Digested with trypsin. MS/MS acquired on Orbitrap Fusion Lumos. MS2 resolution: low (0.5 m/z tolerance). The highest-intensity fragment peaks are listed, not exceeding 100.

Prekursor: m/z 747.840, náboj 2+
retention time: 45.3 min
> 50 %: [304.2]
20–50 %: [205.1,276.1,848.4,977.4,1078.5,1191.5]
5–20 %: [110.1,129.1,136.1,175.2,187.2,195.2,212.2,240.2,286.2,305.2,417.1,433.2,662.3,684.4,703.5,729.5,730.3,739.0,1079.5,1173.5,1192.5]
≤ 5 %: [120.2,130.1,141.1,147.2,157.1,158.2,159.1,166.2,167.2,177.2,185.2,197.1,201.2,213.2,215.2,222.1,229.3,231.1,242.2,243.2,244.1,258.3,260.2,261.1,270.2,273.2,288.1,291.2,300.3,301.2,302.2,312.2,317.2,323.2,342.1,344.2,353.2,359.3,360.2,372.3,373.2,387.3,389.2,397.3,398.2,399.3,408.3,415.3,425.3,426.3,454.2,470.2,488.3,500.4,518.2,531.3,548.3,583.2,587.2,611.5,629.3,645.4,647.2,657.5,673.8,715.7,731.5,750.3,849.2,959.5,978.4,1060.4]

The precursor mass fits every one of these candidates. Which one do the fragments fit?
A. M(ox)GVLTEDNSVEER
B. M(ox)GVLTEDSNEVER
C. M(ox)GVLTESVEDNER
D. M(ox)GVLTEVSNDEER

It's D: M(ox)GVLTEVSNDEER. In terms of matched b and y ions, the counts are 12 for A, 12 for B, 12 for C and 14 for D.

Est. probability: 0.99
Peaks accounted for:
175.2: y1
433.2: y3
548.3: y4
662.3: y5
848.4: y7
977.4: y8
1078.5: y9
1191.5: y10
205.1: b2
417.1: b4
518.2: b5
157.1: y1-H2O
959.5: y8-H2O
1060.4: y9-H2O
399.3: b4-H2O
500.4: b5-H2O
629.3: b6-H2O
276.1: a3
389.2: a4
304.2: y2 or b3
739.0: p-H2O^2
849.2: y7 M+1
978.4: y8 M+1
1079.5: y9 M+1
1192.5: y10 M+1